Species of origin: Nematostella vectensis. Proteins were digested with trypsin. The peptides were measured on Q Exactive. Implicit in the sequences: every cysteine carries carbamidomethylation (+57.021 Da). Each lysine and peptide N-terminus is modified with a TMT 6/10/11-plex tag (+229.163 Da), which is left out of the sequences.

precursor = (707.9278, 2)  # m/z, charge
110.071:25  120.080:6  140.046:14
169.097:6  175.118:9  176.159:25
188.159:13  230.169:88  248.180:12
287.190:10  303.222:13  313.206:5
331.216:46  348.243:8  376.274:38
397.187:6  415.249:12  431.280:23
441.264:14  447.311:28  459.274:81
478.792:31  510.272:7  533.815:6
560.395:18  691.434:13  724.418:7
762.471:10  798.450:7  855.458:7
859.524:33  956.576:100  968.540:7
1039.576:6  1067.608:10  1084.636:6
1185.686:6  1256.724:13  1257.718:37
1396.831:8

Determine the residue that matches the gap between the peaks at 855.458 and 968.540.
Subtraction gives 113.082, which matches the residue mass of leucine or isoleucine (L/I) (113.084).

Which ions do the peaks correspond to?
169.097 internal PA, 230.169 intact tag, 303.222 a1, 331.216 b1, 376.274 y1, 397.187 internal PPAM, 431.280 a2, 441.264 b2-H2O, 447.311 y2, 459.274 b2, 478.792 y7++, 510.272 internal PPAML, 560.395 y3, 691.434 y4, 724.418 b5, 762.471 y5, 855.458 b6, 859.524 y6, 956.576 y7, 968.540 b7, 1039.576 b8, 1067.608 y8-NH3, 1084.636 y8

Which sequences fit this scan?
- TQPPAMLAK 99%

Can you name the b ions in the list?
b1, b2, b5, b6, b7 and b8.

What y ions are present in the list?
y1, y2, y3, y4, y5, y6, y7 and y8.

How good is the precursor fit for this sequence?
Calculation gives m/z 707.9283, hence an error of -0.6 ppm.